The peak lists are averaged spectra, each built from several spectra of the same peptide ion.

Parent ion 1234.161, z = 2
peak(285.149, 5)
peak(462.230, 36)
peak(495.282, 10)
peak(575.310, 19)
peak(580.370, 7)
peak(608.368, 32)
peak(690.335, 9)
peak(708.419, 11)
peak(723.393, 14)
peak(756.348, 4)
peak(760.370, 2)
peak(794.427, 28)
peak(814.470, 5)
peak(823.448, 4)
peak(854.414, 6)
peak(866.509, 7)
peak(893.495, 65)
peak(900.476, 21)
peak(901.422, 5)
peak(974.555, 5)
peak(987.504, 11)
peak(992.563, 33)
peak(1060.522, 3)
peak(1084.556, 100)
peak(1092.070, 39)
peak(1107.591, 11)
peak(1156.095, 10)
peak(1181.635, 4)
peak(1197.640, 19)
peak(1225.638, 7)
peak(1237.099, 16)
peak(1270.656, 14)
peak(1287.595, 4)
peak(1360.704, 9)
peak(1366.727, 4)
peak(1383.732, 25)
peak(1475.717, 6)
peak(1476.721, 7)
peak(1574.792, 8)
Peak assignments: y4 at 462.23 | y5 +L at 575.31 | y6 +D at 690.34 | y8 +PL at 900.48 | y9 +S at 987.50 | y10 +P at 1084.56 | y11 +L at 1197.64 | y12 +Y at 1360.70 | y13 +D at 1475.72 | y14 +V at 1574.79 | y20^2 at 1092.07 | y21^2 +Q at 1156.10 | b3 +GVQ at 285.15 | b5 +PL at 495.28 | b6 +L at 608.37 | b7 +D at 723.39 | b8 +A at 794.43 | b9 +V at 893.50 | b10 +V at 992.56 | b11 +D at 1107.59 | b12 +Y at 1270.66 | b13 +L at 1383.73 | b10-H2O at 974.56 | a6 at 580.37 | precursor-NH3^2 at 1225.64 | y13 13C at 1476.72
Match: GVQPLLDAVVDYLPSPLDLPSMK
Probability correct: 99%
PTMs: none
Elemental formula: C113H183N25O34S
Theoretical neutral mass: 2466.3080 Da
Matched intensity: 88%
Bonds covered: 16 of 22

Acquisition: Sample origin: Zea mays. Acquired with CID fragmentation.